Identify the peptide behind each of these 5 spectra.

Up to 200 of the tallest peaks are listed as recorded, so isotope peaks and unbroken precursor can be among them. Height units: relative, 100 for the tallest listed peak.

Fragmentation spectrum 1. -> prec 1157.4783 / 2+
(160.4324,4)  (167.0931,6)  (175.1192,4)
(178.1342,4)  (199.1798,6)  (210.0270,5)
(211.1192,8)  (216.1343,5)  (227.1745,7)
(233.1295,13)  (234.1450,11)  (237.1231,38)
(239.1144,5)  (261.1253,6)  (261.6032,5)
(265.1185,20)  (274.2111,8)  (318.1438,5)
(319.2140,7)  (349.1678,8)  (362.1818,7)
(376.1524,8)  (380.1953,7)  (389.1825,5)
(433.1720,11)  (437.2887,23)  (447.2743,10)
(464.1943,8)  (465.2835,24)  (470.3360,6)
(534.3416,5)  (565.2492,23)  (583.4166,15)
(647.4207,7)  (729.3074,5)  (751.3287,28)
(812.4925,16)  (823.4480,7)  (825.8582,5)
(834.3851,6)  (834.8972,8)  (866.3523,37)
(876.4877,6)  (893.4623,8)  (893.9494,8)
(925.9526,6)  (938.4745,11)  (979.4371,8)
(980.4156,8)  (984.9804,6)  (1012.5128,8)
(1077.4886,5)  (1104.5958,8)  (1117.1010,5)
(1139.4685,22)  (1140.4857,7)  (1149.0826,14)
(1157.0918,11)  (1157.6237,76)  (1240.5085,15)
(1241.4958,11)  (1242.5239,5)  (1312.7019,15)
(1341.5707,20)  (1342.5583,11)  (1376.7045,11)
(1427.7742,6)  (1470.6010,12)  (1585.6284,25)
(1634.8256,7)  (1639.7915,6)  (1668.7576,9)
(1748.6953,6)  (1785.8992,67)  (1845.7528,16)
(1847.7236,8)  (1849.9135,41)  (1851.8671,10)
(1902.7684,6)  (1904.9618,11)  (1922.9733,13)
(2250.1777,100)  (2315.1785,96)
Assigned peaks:
234.1450 → y2 +SK
349.1678 → y3 +D
464.1943 → y4 +D
565.2492 → y5 +T
751.3287 → y6 +W
866.3523 → y7 +D
979.4371 → y8 +I
1139.4685 → y9 +C[Carbamidomethyl]
1240.5085 → y10 +T
1341.5707 → y11 +T
1470.6010 → y12 +E
1585.6284 → y13 +D
1748.6953 → y14 +Y
1845.7528 → y15 +P
1902.7684 → y16 +G
265.1185 → b2 +TY
216.1343 → y2-H2O
237.1231 → a2
318.1438 → internal GPY
376.1524 → internal PYD
433.1720 → internal GPYD
Likeliest peptide: TYFGPYDETTC[Carbamidomethyl]IDWTDDSK 0.99
Elemental formula: C102H140N22O38S
Calculated mass: 2312.9420 Da
Matched intensity: 28%
Source protein: Periodic tryptophan protein 2 homolog (Pwp2, Q8BU03)
Precursor neutral mass: 2312.942 Da
Order not fixed by the main ion series: T1-Y2, S18-K19

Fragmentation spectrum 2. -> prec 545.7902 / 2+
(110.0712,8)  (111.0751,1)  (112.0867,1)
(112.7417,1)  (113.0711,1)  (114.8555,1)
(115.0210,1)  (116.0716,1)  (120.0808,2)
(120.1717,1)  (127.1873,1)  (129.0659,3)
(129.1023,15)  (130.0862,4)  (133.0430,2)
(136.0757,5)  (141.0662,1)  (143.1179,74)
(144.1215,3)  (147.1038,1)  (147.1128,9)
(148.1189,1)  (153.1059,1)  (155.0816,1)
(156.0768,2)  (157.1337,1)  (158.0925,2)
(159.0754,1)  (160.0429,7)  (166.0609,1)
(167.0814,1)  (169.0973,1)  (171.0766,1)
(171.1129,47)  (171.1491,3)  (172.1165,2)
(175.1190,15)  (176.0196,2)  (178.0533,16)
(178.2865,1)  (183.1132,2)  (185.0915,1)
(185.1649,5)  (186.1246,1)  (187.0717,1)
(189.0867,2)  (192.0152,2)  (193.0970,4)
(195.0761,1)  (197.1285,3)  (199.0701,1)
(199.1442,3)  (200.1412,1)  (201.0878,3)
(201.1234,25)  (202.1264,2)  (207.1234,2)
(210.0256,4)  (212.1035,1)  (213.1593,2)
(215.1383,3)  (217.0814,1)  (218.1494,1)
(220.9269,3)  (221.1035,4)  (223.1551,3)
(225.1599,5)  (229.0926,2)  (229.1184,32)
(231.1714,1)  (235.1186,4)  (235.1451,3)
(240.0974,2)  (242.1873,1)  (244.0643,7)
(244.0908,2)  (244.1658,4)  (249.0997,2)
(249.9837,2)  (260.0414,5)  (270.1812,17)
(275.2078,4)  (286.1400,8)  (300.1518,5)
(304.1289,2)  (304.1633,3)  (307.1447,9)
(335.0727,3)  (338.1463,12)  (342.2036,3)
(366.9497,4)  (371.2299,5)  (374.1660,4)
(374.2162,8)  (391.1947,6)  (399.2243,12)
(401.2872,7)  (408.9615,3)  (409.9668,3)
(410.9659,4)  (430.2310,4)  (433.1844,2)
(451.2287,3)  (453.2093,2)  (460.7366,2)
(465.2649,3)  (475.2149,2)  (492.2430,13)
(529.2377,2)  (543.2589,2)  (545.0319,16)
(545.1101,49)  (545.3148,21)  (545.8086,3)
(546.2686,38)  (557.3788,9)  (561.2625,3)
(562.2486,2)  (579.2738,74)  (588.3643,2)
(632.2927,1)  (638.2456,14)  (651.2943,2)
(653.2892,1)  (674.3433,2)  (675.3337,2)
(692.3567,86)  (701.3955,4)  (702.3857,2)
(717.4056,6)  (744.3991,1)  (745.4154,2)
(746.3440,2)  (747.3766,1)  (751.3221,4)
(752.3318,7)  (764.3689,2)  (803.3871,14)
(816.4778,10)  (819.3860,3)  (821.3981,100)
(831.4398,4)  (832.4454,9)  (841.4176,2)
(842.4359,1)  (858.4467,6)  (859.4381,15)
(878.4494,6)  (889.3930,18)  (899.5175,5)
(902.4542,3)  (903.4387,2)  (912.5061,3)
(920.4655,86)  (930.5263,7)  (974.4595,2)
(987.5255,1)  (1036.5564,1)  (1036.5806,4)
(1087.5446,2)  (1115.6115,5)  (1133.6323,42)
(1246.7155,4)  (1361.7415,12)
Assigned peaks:
175.1190 → y1 +R
304.1633 → y2 +E
391.1947 → y3 +S
492.2430 → y4 +T
579.2738 → y5 +S
692.3567 → y6 +I
821.3981 → y7 +E
920.4655 → y8 +V
460.7366 → y8^2
171.1129 → b2 +AV
270.1812 → b3 +V
399.2243 → b4 +E
158.0925 → y1-NH3
374.1660 → y3-NH3
475.2149 → y4-NH3
561.2625 → y5-H2O
562.2486 → y5-NH3
674.3433 → y6-H2O
675.3337 → y6-NH3
803.3871 → y7-H2O
902.4542 → y8-H2O
903.4387 → y8-NH3
143.1179 → a2
242.1873 → a3
371.2299 → a4
171.0766 → internal ST-H2O
171.1491 → internal VV-CO
183.1132 → internal IS-H2O
189.0867 → internal ST
199.0701 → internal SE-H2O
199.1442 → internal VV
201.1234 → internal IS
217.0814 → internal SE
229.1184 → internal VE
342.2036 → internal VEI
112.0867 → immonium R-NH3
144.1215 → a2 13C
172.1165 → b2 13C
202.1264 → internal IS 13C
Likeliest peptide: AVVEISTSER 0.99
Elemental formula: C45H79N13O18
Calculated mass: 1089.5666 Da
Matched intensity: 52%
Source protein: Inner centromere protein (Incenp, Q9WU62)
Precursor neutral mass: 1089.566 Da
Order not fixed by the main ion series: A1-V2

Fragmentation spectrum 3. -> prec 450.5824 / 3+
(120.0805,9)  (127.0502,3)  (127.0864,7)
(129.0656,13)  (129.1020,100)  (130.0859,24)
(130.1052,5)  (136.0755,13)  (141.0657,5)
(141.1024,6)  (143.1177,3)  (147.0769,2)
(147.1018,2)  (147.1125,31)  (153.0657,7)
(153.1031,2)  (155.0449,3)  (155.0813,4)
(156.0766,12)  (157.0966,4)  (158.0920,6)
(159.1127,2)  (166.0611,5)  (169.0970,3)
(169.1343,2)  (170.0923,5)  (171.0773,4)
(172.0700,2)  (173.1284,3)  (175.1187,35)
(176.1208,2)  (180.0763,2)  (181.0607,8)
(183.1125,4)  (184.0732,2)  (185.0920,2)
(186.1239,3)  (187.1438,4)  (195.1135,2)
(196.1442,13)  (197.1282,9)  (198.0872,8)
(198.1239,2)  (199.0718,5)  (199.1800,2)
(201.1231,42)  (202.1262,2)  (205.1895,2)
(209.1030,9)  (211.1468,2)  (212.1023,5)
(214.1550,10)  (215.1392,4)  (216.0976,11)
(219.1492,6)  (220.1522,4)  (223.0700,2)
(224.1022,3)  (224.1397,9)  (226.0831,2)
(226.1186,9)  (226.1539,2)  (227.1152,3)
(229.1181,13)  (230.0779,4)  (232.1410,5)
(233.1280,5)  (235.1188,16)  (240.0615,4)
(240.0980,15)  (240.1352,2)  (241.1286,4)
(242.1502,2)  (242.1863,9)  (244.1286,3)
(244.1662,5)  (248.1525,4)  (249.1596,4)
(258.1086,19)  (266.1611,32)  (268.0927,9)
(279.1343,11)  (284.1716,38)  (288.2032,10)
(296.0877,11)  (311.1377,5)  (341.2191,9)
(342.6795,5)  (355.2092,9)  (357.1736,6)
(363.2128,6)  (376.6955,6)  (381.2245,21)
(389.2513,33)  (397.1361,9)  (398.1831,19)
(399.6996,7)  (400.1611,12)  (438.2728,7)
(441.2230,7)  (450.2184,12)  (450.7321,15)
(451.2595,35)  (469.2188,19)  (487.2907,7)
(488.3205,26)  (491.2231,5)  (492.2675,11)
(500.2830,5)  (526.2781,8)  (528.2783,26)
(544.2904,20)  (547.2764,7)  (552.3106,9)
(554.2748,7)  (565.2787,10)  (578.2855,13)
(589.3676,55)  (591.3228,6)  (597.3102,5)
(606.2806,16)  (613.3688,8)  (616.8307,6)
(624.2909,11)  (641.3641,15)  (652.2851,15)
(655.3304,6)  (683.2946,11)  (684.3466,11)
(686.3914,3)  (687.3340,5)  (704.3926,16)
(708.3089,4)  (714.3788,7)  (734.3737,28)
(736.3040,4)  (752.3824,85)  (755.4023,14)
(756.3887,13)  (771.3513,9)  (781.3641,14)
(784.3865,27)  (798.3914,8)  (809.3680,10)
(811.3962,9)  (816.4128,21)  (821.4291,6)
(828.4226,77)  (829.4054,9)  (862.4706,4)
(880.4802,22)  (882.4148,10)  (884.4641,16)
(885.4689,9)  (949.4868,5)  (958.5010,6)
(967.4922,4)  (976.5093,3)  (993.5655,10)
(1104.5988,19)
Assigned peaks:
147.1125 → y1 +K
284.1716 → y2 +H
355.2092 → y3 +A
492.2675 → y4 +H
655.3304 → y5 +Y
752.3824 → y6 +P
376.6955 → y6^2
880.4802 → y7 +K
993.5655 → y8 +L
229.1181 → b2 +VE
357.1736 → b3 +Q
129.1020 → y1-H2O
130.0859 → y1-NH3
266.1611 → y2-H2O
1104.5988 → y9-NH3
616.8307 → y10-H2O^2
201.1231 → a2
398.1831 → internal PYH
469.2188 → internal PYHA
526.2781 → internal KPYH
606.2806 → internal PYHAH
136.0755 → immonium Y
130.1052 → y1-H2O 13C
202.1262 → a2 13C
Likeliest peptide: VEQLKPYHAHK 0.99
Elemental formula: C62H96N18O16
Calculated mass: 1348.7252 Da
Matched intensity: 31%
Source protein: Cytokine-like nuclear factor N-PAC (Glyr1, Q922P9)
Precursor neutral mass: 1348.725 Da
Order not fixed by the main ion series: V1-E2

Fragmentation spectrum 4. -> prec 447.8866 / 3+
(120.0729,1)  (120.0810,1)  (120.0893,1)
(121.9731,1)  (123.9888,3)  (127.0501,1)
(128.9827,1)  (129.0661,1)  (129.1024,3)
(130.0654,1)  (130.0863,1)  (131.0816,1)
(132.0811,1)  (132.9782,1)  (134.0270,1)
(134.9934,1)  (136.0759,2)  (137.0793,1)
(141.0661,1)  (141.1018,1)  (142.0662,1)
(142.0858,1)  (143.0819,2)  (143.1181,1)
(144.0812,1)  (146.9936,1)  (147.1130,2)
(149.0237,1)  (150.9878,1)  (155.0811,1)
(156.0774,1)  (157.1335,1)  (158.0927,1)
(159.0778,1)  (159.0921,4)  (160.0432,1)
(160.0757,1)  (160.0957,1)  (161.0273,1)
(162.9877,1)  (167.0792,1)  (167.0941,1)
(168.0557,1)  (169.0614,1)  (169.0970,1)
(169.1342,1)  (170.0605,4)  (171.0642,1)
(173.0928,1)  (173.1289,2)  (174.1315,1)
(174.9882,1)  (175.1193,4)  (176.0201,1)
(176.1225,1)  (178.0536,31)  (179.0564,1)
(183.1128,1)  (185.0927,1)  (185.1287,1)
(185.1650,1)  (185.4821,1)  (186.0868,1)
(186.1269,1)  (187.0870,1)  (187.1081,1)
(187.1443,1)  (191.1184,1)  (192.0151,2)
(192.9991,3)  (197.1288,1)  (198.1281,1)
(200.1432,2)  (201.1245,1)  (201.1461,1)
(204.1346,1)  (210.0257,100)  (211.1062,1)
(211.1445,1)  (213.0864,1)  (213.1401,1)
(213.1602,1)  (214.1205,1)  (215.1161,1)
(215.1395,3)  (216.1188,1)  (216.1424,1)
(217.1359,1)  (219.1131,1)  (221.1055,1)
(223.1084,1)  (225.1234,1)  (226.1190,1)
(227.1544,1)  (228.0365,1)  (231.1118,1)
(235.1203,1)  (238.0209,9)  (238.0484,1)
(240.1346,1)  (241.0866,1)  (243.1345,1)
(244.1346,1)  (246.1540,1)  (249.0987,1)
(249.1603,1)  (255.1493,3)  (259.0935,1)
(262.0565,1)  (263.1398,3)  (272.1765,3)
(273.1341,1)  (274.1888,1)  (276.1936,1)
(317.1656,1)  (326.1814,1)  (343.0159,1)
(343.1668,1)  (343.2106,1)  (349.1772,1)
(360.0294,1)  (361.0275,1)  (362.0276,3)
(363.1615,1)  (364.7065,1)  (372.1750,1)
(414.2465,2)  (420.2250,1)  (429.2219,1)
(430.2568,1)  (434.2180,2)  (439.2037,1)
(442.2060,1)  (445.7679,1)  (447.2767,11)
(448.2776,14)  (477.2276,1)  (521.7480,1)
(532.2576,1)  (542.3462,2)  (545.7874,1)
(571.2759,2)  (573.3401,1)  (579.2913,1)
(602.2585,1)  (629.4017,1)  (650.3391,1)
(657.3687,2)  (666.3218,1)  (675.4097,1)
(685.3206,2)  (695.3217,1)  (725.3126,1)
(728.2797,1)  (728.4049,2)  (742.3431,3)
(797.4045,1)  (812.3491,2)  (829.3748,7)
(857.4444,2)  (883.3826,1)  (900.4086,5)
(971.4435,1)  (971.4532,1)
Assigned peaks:
175.1193 → y1 +R
274.1888 → y2 +V
434.2180 → y3 +C[Carbamidomethyl]
571.2759 → y4 +H
685.3206 → y5 +N
343.1668 → y5^2
742.3431 → y6 +G
829.3748 → y7 +S
900.4086 → y8 +A
971.4532 → y9 +A
521.7480 → y10^2 +A
158.0927 → y1-NH3
725.3126 → y6-NH3
363.1615 → y6-NH3^2
812.3491 → y7-NH3
883.3826 → y8-NH3
477.2276 → y9-H2O^2
272.1765 → a2
343.2106 → a3
159.0921 → immonium W
160.0957 → immonium W 13C
176.1225 → y1 13C
Likeliest peptide: WLAAASGNHC[Carbamidomethyl]VR 0.99
Elemental formula: C57H88N20O16S
Calculated mass: 1340.6408 Da
Matched intensity: 13%
Source protein: Midasin (Mdn1, A2ANY6)
Precursor neutral mass: 1340.638 Da
Order not fixed by the main ion series: W1-L2

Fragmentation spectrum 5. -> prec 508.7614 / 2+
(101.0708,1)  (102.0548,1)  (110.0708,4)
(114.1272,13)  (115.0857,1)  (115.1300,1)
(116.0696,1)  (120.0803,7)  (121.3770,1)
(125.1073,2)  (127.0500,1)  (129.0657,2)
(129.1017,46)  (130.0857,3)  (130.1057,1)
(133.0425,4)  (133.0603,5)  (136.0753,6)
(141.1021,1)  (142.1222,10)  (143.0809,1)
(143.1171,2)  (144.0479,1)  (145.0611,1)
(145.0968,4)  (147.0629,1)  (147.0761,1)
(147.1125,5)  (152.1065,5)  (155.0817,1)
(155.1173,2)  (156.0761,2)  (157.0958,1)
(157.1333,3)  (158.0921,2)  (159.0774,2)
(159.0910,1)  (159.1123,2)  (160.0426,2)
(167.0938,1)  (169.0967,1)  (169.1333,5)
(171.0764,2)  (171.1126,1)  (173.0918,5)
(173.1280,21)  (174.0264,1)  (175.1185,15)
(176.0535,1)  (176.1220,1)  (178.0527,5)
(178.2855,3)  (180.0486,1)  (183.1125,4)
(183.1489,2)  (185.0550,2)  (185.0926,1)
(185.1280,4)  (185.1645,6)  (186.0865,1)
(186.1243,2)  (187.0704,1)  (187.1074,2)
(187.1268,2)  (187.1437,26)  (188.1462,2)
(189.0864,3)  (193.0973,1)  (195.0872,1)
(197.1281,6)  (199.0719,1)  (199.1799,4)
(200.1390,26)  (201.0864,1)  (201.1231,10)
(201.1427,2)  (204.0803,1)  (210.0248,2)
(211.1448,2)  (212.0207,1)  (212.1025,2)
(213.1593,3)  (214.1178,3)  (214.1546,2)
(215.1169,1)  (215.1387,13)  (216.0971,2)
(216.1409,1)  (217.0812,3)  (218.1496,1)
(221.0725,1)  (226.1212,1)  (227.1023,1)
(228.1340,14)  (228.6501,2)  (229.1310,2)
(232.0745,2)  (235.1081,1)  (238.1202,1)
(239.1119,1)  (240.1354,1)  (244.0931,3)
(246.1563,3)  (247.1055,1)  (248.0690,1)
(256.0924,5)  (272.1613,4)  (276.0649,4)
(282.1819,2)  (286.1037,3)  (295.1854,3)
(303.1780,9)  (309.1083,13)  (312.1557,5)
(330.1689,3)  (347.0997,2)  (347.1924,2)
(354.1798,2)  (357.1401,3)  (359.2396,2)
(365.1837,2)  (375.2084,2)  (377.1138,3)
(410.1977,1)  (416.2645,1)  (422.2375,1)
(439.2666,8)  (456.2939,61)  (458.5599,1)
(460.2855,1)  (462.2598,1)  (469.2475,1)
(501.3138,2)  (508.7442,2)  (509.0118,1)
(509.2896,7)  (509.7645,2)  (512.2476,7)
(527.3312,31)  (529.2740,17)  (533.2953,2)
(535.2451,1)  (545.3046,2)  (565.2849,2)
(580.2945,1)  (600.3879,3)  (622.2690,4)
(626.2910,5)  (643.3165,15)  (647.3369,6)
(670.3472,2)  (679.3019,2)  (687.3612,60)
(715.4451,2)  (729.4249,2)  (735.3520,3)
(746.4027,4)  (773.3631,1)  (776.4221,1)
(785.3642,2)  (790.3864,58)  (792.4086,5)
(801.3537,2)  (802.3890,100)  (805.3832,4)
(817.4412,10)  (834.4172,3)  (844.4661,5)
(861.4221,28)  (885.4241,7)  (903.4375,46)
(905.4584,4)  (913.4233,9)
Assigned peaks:
175.1185 → y1 +R
246.1563 → y2 +A
359.2396 → y3 +L
456.2939 → y4 +P
228.6501 → y4^2
527.3312 → y5 +A
687.3612 → y6 +C[Carbamidomethyl]
802.3890 → y7 +D
903.4375 → y8 +T
215.1387 → b2 +LT
330.1689 → b3 +D
158.0921 → y1-NH3
229.1310 → y2-NH3
439.2666 → y4-NH3
785.3642 → y7-NH3
885.4241 → y8-H2O
197.1281 → b2-H2O
312.1557 → b3-H2O
187.1437 → a2
141.1021 → internal AP-CO
157.1333 → internal LA-CO
169.0967 → internal AP
183.1489 → internal PL-CO
185.1280 → internal LA
189.0864 → internal TD-CO
199.0719 → internal TD-H2O
204.0803 → internal C[Carbamidomethyl]A-CO
211.1448 → internal PL
217.0812 → internal TD
232.0745 → internal C[Carbamidomethyl]A
248.0690 → internal DC[Carbamidomethyl]-CO
276.0649 → internal DC[Carbamidomethyl]
282.1819 → internal APL
347.0997 → internal DC[Carbamidomethyl]A
377.1138 → internal TDC[Carbamidomethyl]
133.0425 → immonium C(cam)
176.1220 → y1 13C
188.1462 → a2 13C
216.1409 → b2 13C
Likeliest peptide: LTDC[Carbamidomethyl]APLAR 0.99
Elemental formula: C42H73N13O14S
Calculated mass: 1015.5121 Da
Matched intensity: 43%
Source protein: Scm-like with four MBT domains protein 2 (Sfmbt2, Q5DTW2)
Precursor neutral mass: 1015.508 Da
Order not fixed by the main ion series: none

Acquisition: The sample was obtained from Mus musculus. Peptides were produced with trypsin as the protease. Data acquired on Orbitrap Fusion Lumos. These are deconvoluted peaks, so an ion of higher charge, the precursor included, can appear at its 1+ m/z.